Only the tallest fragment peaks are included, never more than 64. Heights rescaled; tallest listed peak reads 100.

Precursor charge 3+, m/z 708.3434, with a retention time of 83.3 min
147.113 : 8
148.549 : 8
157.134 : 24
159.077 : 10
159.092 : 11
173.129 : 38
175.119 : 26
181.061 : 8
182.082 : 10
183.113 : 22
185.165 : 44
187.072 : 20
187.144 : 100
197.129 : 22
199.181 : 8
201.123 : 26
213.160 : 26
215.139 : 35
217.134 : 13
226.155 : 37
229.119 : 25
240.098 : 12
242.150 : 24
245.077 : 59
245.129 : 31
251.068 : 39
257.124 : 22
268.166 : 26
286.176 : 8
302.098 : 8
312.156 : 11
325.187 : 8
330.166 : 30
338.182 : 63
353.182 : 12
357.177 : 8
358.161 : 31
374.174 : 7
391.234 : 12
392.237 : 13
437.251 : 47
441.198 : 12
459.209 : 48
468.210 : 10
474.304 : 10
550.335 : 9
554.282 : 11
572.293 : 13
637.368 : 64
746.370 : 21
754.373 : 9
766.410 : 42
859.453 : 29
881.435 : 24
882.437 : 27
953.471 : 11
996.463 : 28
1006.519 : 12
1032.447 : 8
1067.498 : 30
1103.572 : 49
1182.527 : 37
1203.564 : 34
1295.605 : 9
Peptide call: TLDEIQQLDADDESLVRY
Reliability: confident, 99%
Not ruled out: none found
Chemical formula: C90H143N23O36
Mass error: +0.8 ppm
Explained intensity: 67%
Bonds covered: 15 of 17
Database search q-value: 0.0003
Specificity: one end was not made by the enzyme
Matched peaks: internal DA-28 at 159.077, internal SL-28 at 173.129, y1 at 182.082, internal SL-18 at 183.113, internal LV-28 at 185.165, internal DA at 187.072, a2 at 187.144, b2-18 at 197.129, internal SL at 201.123, internal LV at 213.160, b2 at 215.139, internal LD at 229.119, internal IQ at 242.150, internal DE at 245.077, internal QQ at 257.124, internal DAD at 302.098, b3-18 at 312.156, b3 at 330.166, y2 at 338.182, internal QLD at 357.177, internal LDE at 358.161, y3 at 437.251, b4-18 at 441.198, b4 at 459.209, y4 at 550.335, b5-18 at 554.282, b5 at 572.293, y5 at 637.368, y6 at 766.410, y7 at 881.435, y7 M+1 at 882.437, y8 at 996.463, y9 at 1067.498, y10 at 1182.527, y11 at 1295.605

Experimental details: Proteins were subjected to digestion with trypsin. Analysis was carried out on Q Exactive.